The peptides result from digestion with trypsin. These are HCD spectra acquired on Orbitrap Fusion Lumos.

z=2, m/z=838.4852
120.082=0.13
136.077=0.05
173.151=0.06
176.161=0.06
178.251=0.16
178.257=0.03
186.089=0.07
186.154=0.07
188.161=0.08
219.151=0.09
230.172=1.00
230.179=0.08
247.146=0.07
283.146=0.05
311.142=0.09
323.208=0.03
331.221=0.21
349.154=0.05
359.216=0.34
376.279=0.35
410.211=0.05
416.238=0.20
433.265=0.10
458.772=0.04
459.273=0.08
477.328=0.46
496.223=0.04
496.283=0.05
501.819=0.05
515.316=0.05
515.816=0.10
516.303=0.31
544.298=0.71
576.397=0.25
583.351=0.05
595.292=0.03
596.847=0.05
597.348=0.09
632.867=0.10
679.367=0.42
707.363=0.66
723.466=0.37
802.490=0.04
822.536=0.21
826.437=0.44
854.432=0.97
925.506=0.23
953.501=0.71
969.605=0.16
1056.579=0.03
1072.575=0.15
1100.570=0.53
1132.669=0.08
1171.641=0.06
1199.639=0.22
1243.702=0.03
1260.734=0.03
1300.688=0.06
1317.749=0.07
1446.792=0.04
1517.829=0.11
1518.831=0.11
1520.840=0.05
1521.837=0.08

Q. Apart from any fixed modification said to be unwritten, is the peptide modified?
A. Yes, the peptide carries a TMT 6/10/11-plex tag on the N-terminus and a TMT 6/10/11-plex tag on K10.

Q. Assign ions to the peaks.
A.
mz,ion
376.279,y1
477.328,y2
576.397,y3
723.466,y4
822.536,y5
969.605,y6
1132.669,y7
1260.734,y8
1317.749,y9
359.216,b1
416.238,b2
544.298,b3
707.363,b4
854.432,b5
953.501,b6
1100.570,b7
1199.639,b8
1300.688,b9
1243.702,y8-NH3
331.221,a1
516.303,a3
679.367,a4
826.437,a5
925.506,a6
1072.575,a7
1171.641,a8
186.089,int. GQ
219.151,int. FV-CO
247.146,int. FV
283.146,int. YF-CO
311.142,int. YF
349.154,int. GQY
410.211,int. YFV
496.223,int. GQYF
120.082,Imm-F
136.077,Imm-Y
230.172,intact tag

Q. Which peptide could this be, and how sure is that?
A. (tmt)-EGQYFVFVTK(tmt)
Conf.: 99%
Alternative assignments: none close

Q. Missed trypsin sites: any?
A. None were missed.